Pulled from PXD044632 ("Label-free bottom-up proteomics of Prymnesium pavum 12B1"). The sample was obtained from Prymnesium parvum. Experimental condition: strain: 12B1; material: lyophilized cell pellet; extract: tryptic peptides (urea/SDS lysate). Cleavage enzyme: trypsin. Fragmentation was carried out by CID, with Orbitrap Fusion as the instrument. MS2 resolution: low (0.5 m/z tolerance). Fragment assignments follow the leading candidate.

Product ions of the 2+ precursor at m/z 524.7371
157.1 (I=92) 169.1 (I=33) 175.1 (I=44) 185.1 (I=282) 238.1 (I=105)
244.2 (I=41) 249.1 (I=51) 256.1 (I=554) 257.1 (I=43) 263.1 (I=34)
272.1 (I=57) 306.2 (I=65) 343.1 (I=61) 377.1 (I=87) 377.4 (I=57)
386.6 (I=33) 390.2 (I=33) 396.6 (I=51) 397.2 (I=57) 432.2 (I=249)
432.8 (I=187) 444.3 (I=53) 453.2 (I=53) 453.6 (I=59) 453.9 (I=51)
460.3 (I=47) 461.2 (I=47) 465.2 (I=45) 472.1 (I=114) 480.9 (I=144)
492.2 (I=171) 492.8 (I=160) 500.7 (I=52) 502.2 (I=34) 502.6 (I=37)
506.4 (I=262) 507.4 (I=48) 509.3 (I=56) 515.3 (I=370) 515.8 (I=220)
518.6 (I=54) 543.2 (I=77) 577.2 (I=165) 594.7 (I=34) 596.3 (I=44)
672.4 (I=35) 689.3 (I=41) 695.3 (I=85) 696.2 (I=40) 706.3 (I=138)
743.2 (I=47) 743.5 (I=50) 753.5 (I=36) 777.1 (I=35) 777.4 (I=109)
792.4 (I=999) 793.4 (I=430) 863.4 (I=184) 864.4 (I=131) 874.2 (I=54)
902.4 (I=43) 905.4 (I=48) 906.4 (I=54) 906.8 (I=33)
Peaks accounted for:
175.1  y(1)
306.2  y(2)
377.1  y(3)
506.4  y(4)
577.2  y(5)
706.3  y(6)
777.4  y(7)
906.4  y(8)
272.1  b(3)
343.1  b(4)
472.1  b(5)
543.2  b(6)
672.4  b(7)
743.2  b(8)
874.2  b(9)
157.1  y(1)-H2O
689.3  y(6)-NH3
244.2  a(3)
515.8  parent-H2O++
507.4  y(4) 13C
Top candidate: AAEAEAEAMR (prob. 99%)
Modified residues: none | Chemical formula: C41H69N13O17S | Monoisotopic mass: 1047.4655 Da | Mass error: -5.6 ppm | Precursor neutral mass: 1047.460 Da | Residues whose order the peaks leave open: none